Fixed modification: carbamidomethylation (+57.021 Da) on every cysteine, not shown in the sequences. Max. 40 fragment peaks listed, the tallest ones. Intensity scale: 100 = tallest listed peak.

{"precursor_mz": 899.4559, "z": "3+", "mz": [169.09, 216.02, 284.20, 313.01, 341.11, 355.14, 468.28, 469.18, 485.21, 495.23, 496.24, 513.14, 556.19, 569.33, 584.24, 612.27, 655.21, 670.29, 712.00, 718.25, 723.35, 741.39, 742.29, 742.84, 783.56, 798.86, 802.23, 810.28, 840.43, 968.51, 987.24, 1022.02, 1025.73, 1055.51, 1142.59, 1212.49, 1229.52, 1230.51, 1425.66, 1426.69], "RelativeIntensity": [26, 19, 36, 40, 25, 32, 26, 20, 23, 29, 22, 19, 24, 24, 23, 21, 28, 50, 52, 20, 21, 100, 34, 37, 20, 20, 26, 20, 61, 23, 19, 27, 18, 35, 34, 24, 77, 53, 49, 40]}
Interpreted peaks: y2 at 284.20, y3 at 355.14, y4 at 468.28, y5 at 569.33, y6 at 670.29, y7 at 741.39, y8 at 840.43, y9 at 968.51, y10 at 1055.51, y11 at 1142.59, y12 at 1229.52, y14 at 1425.66, b6 at 513.14, b7 at 612.27, y7-H2O at 723.35, y12-NH3 at 1212.49, b6-H2O at 495.23, b9-NH3 at 810.28, a6 or y9++ at 485.21, y7 isotope at 742.29, y12 isotope at 1230.51, y14 isotope at 1426.69
Peptide call: ATSN(-17.03)GVVNTTQQSPVSSSQVATTIAHK [medium, 65%]; else another sequence or form [very low, 35%]
Neutral mass: 2695.346 Da

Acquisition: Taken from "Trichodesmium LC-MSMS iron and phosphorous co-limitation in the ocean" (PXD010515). The sample was taken from Trichodesmium erythraeum IMS101. Conditions of this sample: strain: IMS101. The sample was digested using trypsin. The experiment used Orbitrap Fusion as its mass spectrometer. Fragments were measured at unit resolution, so match them within 0.5 m/z.